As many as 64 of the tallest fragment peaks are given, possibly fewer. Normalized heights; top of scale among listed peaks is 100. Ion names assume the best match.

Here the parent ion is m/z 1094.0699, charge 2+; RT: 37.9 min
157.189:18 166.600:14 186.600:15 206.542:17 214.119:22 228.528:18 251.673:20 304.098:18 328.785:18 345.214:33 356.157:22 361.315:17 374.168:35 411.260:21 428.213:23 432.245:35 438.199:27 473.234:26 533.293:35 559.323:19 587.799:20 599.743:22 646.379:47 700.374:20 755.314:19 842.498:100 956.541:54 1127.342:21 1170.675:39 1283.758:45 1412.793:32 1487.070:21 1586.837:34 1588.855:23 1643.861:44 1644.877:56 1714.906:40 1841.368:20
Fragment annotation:
* 345.214 = y3 +PTK
* 432.245 = y4 +S
* 533.293 = y5 +T
* 646.379 = y6 +I
* 842.498 = y8 +PV
* 956.541 = y9 +N
* 1170.675 = y11 +TL
* 1283.758 = y12 +L
* 1412.793 = y13 +E
* 1586.837 = y14 +C[Propionamide]
* 1643.861 = y15 +G
* 1714.906 = y16 +A
* 374.168 = b4
* 473.234 = b5 +V
* 356.157 = b4-H2O
* 214.119 = internal-NV
* 304.098 = internal-C[Propionamide]E
* 411.260 = internal-PVIT
* 1644.877 = y15 isotope
Match: TGTNVAGC[Propionamide]ELTLNPVITSPTK
Match confidence: 0.90
Also possible: none found
Mods: propionamide on C8 | Elemental formula: C93H159N25O33S | Monoisotopic mass: 2186.1253 Da | Mass error: -0.0 ppm | Intensity explained: 66% | Cleavages seen: 13 of 20 | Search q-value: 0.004 | Source protein: SprB (sprB, A1E5U5) | Residues: 974-994 | Observed mass: 2186.125 Da | Residues whose order the peaks leave open: T1-N4, T11-L12, P14-V15, P19-K21

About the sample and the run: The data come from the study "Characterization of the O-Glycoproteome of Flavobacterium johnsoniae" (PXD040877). Sample: Flavobacterium johnsoniae UW101. Recorded for this sample: strain: UW101; extract: SDS-PAGE gel bands, trypsin digest. Cleaved with trypsin. The mass spectrometer used for acquisition was Orbitrap Fusion Lumos.